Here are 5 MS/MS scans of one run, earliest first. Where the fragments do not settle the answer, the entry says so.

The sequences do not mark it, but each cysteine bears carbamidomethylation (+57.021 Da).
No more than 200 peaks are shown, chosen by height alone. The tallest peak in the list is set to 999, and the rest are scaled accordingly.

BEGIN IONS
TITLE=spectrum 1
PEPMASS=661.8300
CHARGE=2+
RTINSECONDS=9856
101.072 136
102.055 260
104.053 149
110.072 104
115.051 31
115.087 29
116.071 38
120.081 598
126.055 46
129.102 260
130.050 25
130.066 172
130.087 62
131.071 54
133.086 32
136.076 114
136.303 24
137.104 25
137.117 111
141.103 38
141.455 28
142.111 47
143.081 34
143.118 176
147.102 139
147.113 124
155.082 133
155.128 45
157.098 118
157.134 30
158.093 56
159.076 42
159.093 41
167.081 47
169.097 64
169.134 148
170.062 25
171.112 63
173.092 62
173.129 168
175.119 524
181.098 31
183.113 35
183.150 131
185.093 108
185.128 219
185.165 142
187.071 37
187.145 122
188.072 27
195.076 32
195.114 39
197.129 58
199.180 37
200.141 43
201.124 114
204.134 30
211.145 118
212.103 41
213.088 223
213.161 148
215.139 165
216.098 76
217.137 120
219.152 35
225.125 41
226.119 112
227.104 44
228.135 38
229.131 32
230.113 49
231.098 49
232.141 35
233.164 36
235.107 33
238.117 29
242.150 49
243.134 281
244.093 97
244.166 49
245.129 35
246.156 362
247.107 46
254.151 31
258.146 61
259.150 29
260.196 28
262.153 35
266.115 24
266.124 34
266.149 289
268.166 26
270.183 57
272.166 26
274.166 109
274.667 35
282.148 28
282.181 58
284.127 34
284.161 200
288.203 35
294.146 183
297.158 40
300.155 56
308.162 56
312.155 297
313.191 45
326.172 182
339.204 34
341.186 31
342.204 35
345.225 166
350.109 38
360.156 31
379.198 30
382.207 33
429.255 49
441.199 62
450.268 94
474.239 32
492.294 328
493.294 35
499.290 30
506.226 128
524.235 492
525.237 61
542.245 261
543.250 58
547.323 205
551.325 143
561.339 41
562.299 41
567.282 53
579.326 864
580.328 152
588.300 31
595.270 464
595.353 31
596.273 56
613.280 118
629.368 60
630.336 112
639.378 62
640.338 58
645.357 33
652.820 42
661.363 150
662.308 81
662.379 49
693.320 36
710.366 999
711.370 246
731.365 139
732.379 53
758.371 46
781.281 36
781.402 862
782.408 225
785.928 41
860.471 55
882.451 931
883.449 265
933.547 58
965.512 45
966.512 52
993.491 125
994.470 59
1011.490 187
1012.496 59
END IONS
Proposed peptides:
* [Gln->pyro-Glu]-QSLETAMSFVAR, 90%
Ion assignments: 175.119 y1, 246.156 y2, 345.225 y3, 492.294 y4, 579.326 y5, 710.366 y6, 781.402 y7, 882.451 y8, 1011.490 y9, 312.155 b3, 441.199 b4, 542.245 b5, 613.280 b6, 158.093 y1-NH3, 229.131 y2-NH3, 562.299 y5-NH3, 993.491 y9-H2O, 994.470 y9-NH3, 294.146 b3-H2O, 524.235 b5-H2O, 595.270 b6-H2O, 284.161 a3, 652.820 precursor-H2O^2, 143.118 internal VA-CO, 155.082 internal TA-H2O, 171.112 internal VA, 173.092 internal TA, 173.129 internal SL-CO, 183.113 internal SL-H2O, 201.124 internal SL, 213.088 internal ET-H2O, 215.139 internal LE-CO, 225.125 internal LE-H2O, 231.098 internal ET, 235.107 internal SF, 243.134 internal LE, 101.072 imm(Q), 102.055 imm(E), 104.053 imm(M), 120.081 imm(F), 493.294 y4 isotope, 525.237 b5-H2O isotope, 543.250 b5 isotope, 580.328 y5 isotope, 596.273 b6-H2O isotope, 711.370 y6 isotope, 782.408 y7 isotope, 883.449 y8 isotope, 1012.496 y9 isotope

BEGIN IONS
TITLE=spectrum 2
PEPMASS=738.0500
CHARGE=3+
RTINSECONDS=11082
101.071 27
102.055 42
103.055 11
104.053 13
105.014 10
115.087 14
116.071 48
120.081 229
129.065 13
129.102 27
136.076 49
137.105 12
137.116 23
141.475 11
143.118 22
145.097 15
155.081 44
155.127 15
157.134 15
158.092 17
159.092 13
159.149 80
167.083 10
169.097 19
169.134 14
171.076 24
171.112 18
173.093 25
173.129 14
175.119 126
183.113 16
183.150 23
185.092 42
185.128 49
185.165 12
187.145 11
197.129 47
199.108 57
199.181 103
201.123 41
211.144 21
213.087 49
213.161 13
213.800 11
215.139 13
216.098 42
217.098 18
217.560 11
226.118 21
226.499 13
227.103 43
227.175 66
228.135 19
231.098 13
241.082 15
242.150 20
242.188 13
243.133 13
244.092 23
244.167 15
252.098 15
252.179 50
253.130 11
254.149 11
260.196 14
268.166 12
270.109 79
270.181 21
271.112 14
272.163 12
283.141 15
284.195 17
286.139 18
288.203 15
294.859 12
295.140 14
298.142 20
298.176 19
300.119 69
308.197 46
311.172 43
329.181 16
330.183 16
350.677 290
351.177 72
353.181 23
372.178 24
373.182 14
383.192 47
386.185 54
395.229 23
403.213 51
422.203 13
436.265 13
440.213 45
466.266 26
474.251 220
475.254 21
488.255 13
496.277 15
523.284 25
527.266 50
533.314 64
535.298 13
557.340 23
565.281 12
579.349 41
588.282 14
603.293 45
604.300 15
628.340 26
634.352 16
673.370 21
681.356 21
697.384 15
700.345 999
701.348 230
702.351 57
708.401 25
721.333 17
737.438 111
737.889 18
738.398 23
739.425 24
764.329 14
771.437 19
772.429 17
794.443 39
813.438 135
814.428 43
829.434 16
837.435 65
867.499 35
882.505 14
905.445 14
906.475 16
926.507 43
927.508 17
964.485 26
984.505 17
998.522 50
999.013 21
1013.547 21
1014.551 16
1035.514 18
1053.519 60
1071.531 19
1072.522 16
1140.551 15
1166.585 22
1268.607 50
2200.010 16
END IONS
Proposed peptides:
* GASPPISAIEEFSIIPEAPMR, 99%
Ion assignments: 175.119 y1, 403.213 y3, 474.251 y4, 603.293 y5, 700.345 y6, 350.677 y6^2, 813.438 y7, 926.507 y8, 1013.547 y9, 129.065 b2, 216.098 b3, 523.284 b6, 681.356 b8, 794.443 b9, 158.092 y1-NH3, 386.185 y3-NH3, 295.140 b4-H2O, 1268.607 b13-H2O, 101.071 a2, 157.134 internal AI-CO, 167.083 internal SP-H2O, 169.097 internal AP, 173.129 internal IS-CO, 183.113 internal IS-H2O, 183.150 internal PI-CO, 185.092 internal SP, 185.128 internal AI, 199.108 internal PE-CO, 199.181 internal II-CO, 201.123 internal IS, 211.144 internal PI, 215.139 internal IE-CO, 227.103 internal PE, 227.175 internal II, 243.133 internal IE, 254.149 internal ISA-H2O, 272.163 internal ISA, 298.142 internal PEA, 298.176 internal PIS, 308.197 internal PPI, 353.181 internal ASPP, 372.178 internal IEE, 395.229 internal SPPI, 466.266 internal PPISA, 579.349 internal PPISAI, 102.055 imm(E), 104.053 imm(M), 120.081 imm(F), 351.177 y6^2 isotope, 373.182 internal IEE isotope, 475.254 y4 isotope, 604.300 y5 isotope, 701.348 y6 isotope, 702.351 y6 2nd isotope, 927.508 y8 isotope, 1014.551 y9 isotope

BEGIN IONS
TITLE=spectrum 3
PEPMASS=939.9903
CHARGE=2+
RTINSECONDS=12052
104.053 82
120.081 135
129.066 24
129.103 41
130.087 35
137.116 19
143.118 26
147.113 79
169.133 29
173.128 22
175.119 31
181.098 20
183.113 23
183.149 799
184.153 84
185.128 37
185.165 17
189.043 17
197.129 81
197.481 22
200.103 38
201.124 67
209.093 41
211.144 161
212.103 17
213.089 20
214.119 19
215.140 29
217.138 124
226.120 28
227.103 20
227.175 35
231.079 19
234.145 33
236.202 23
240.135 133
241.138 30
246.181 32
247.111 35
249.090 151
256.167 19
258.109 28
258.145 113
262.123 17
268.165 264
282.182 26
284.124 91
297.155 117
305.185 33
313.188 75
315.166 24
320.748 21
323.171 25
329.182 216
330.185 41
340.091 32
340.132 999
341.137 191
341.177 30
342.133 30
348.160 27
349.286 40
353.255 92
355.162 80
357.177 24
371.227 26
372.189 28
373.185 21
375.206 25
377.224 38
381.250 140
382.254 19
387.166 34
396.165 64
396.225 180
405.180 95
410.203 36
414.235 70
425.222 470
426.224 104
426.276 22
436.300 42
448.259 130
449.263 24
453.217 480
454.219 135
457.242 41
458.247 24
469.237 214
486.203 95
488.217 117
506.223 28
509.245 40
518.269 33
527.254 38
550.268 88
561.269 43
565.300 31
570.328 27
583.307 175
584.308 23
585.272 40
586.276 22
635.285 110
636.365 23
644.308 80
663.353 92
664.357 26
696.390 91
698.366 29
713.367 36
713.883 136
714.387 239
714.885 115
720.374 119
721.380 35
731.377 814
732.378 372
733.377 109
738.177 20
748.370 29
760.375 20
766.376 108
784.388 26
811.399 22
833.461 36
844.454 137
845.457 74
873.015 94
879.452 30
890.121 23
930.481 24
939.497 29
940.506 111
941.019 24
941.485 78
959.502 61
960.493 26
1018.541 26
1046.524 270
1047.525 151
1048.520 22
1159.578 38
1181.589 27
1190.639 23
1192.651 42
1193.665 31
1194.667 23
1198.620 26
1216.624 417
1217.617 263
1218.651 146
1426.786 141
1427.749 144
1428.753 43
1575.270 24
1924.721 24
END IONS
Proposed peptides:
* [Gln->pyro-Glu]-QPMLPIGLSDIPGEAMVK, 99%
Ion assignments: 147.113 y1, 246.181 y2, 377.224 y3, 448.259 y4, 731.377 y7, 844.454 y8, 1046.524 y10, 1216.624 y12, 713.883 y14^2, 209.093 b2, 340.132 b3, 453.217 b4, 550.268 b5, 663.353 b6, 720.374 b7, 833.461 b8, 129.103 y1-H2O, 130.087 y1-NH3, 713.367 y7-H2O, 1198.620 y12-H2O, 181.098 a2, 425.222 a4, 240.135 internal GLS-H2O, 258.109 internal GEA, 258.145 internal GLS, 268.165 internal PIG, 284.124 internal PGE, 355.162 internal PGEA, 371.227 internal IGLS, 381.250 internal LPIG, 486.203 internal PGEAM, 583.307 internal PIGLSD, 585.272 internal PGEAMV, 104.053 imm(M), 241.138 internal GLS-H2O isotope, 341.137 b3 isotope, 382.254 internal LPIG isotope, 426.224 a4 isotope, 449.263 y4 isotope, 454.219 b4 isotope, 584.308 internal PIGLSD isotope, 586.276 internal PGEAMV isotope, 664.357 b6 isotope, 721.380 b7 isotope, 732.378 y7 isotope, 733.377 y7 2nd isotope, 845.457 y8 isotope, 1047.525 y10 isotope, 1048.520 y10 2nd isotope, 1217.617 y12 isotope

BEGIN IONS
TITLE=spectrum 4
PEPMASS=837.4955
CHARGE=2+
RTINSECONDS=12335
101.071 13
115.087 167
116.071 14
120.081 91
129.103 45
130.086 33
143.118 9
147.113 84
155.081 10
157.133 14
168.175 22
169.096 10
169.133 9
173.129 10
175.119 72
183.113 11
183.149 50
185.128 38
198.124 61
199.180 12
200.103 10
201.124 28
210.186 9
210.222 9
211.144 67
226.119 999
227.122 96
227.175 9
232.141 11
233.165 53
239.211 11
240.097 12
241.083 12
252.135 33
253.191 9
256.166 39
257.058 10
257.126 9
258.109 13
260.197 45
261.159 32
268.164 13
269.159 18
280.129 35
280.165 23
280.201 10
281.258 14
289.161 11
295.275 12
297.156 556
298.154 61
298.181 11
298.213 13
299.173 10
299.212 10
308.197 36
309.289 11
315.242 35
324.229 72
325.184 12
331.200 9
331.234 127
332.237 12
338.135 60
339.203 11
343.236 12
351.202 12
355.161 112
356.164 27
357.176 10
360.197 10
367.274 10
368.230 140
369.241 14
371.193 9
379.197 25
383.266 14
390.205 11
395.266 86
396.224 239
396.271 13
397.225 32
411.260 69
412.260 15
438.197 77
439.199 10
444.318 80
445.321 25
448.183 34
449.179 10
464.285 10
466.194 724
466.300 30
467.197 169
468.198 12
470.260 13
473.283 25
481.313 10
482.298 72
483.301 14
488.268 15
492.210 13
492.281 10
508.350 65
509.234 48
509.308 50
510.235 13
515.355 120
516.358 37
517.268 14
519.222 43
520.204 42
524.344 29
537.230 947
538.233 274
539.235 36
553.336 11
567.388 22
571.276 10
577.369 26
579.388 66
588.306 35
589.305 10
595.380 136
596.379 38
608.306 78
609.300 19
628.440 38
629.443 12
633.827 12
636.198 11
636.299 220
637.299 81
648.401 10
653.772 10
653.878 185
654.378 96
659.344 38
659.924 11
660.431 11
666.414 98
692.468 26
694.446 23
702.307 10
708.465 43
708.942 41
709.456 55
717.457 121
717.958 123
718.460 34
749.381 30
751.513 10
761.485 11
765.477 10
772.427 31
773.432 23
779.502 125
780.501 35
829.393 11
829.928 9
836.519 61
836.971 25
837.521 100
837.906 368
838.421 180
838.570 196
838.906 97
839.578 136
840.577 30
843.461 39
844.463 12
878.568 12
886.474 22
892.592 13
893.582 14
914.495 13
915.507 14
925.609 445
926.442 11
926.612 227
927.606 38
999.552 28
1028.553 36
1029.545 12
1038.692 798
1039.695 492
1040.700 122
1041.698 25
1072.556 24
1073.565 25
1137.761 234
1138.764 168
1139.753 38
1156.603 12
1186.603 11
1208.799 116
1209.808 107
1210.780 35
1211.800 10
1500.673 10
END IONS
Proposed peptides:
* [Gln->pyro-Glu]-QEPQAVLSPLIAIALK, 99%
Ion assignments: 147.113 y1, 260.197 y2, 331.234 y3, 444.318 y4, 515.355 y5, 628.440 y6, 925.609 y9, 1038.692 y10, 1137.761 y11, 1208.799 y12, 717.457 y14^2, 241.083 b2, 338.135 b3, 466.194 b4, 537.230 b5, 636.299 b6, 749.381 b7, 129.103 y1-H2O, 130.086 y1-NH3, 659.924 y13-H2O^2, 708.942 y14-NH3^2, 448.183 b4-H2O, 519.222 b5-H2O, 520.204 b5-NH3, 438.197 a4, 509.234 a5, 608.306 a6, 157.133 internal IA-CO, 173.129 internal LS-CO, 183.113 internal LS-H2O, 183.149 internal PL-CO, 185.128 internal IA, 198.124 internal PQ-CO, 199.180 internal LI-CO, 200.103 internal QA, 201.124 internal LS, 211.144 internal PL, 226.119 internal PQ, 227.175 internal LI, 256.166 internal AIA, 297.156 internal PQA, 298.213 internal LIA, 299.173 internal QAV, 324.229 internal PLI, 355.161 internal EPQ, 395.266 internal PLIA, 396.224 internal PQAV, 411.260 internal LSPL, 508.350 internal PLIAI, 509.308 internal PQAVL, 579.388 internal PLIAIA, 101.071 imm(Q), 227.122 internal PQ isotope, 332.237 y3 isotope, 356.164 internal EPQ isotope, 396.271 internal PLIA isotope, 397.225 internal PQAV isotope, 412.260 internal LSPL isotope, 439.199 a4 isotope, 445.321 y4 isotope, 467.197 b4 isotope, 468.198 b4 2nd isotope, 510.235 a5 isotope, 516.358 y5 isotope, 538.233 b5 isotope, 539.235 b5 2nd isotope, 629.443 y6 isotope, 637.299 b6 isotope, 660.431 y13-H2O^2 isotope, 717.958 y14^2 isotope, 718.460 y14^2 2nd isotope, 926.612 y9 isotope, 1039.695 y10 isotope, 1040.700 y10 2nd isotope, 1041.698 y10 3rd isotope, 1138.764 y11 isotope, 1209.808 y12 isotope

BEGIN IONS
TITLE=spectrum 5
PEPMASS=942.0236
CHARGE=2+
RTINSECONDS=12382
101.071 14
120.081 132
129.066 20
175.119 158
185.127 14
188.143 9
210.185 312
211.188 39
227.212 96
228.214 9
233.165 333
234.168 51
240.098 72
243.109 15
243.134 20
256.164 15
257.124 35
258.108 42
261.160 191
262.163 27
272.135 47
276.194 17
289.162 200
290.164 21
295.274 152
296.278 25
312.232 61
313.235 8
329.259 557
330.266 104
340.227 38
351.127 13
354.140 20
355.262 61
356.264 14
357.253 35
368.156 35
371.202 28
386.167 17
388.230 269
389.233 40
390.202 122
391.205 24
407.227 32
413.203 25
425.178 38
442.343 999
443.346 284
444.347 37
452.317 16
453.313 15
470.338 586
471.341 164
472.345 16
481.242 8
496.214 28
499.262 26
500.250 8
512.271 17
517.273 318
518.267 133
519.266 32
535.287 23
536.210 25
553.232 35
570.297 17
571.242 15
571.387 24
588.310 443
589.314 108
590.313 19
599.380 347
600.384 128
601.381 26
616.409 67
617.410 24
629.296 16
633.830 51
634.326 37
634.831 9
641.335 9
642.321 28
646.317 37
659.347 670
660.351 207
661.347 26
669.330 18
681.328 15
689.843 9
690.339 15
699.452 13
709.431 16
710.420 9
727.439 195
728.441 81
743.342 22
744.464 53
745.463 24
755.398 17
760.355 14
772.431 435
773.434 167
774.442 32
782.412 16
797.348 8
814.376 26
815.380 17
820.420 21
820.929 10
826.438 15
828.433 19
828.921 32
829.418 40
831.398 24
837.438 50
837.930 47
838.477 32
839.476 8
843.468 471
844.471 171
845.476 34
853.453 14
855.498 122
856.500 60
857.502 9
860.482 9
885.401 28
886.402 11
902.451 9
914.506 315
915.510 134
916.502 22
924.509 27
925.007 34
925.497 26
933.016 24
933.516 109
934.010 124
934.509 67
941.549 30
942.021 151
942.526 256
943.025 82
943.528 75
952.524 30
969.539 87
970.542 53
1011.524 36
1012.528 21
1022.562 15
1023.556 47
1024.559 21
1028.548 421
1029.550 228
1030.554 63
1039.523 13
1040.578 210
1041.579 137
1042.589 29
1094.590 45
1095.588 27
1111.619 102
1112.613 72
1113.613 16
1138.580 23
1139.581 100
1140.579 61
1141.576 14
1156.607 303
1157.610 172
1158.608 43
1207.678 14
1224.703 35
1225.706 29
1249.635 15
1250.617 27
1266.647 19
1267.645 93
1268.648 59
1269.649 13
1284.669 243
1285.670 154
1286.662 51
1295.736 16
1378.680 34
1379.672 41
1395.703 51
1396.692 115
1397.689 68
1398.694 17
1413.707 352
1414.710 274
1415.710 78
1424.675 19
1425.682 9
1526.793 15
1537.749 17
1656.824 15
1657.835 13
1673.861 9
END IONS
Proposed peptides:
* LR[Deamidated]SLQEQLAALAAELQQ, 45%
* LRSLQEQ[Deamidated]LAALAAELQQ, 25%
* LRSLQ[Deamidated]EQLAALAAELQQ, 15%
The site of the modification is ambiguous.
Ion assignments, taking the likeliest candidate: 517.273 y4, 588.310 y5, 659.347 y6, 772.431 y7, 843.468 y8, 914.506 y9, 1284.669 y12, 969.539 b8, 1040.578 b9, 1111.619 b10, 1224.703 b11, 1295.736 b12, 129.066 y1-H2O, 257.124 y2-H2O, 258.108 y2-NH3, 371.202 y3-NH3, 499.262 y4-H2O, 570.297 y5-H2O, 641.335 y6-H2O, 642.321 y6-NH3, 755.398 y7-NH3, 826.438 y8-NH3, 1266.647 y12-H2O, 1267.645 y12-NH3, 1395.703 y13-NH3, 952.524 b8-NH3, 1022.562 b9-H2O, 1023.556 b9-NH3, 512.271 b9-NH3^2, 1094.590 b10-NH3, 1207.678 b11-NH3, 860.482 b16-NH3^2, 941.549 a8, 933.016 precursor-H2O^2, 933.516 precursor-NH3^2, 942.021 precursor^2, 101.071 imm(Q), 589.314 y5 isotope, 590.313 y5 2nd isotope, 660.351 y6 isotope, 773.434 y7 isotope, 774.442 y7 2nd isotope, 844.471 y8 isotope, 845.476 y8 2nd isotope, 915.510 y9 isotope, 934.010 precursor-NH3^2 isotope, 934.509 precursor-NH3^2 2nd isotope, 942.526 precursor^2 isotope, 943.025 precursor^2 2nd isotope, 943.528 precursor^2 3rd isotope, 970.542 b8 isotope, 1024.559 b9-NH3 isotope, 1041.579 b9 isotope, 1042.589 b9 2nd isotope, 1095.588 b10-NH3 isotope, 1112.613 b10 isotope, 1113.613 b10 2nd isotope, 1225.706 b11 isotope, 1268.648 y12-NH3 isotope, 1269.649 y12-NH3 2nd isotope, 1285.670 y12 isotope, 1286.662 y12 2nd isotope

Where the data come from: Biological source: Homo sapiens. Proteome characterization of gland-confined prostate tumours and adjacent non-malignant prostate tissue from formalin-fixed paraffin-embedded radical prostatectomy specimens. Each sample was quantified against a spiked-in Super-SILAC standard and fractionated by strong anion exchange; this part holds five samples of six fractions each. FFPE tissue protein extraction, FASP digestion, Super-SILAC heavy standard spike-in, SAX fractionation into six fractions, LC-MS/MS on Q Exactive. Sample conditions: material: prostate tissue, formalin-fixed paraffin-embedded; method: Super-SILAC spike-in standard, SAX fractionation, Q Exactive; extract: whole cell protein extract, FASP digest. Fragmentation mode: HCD.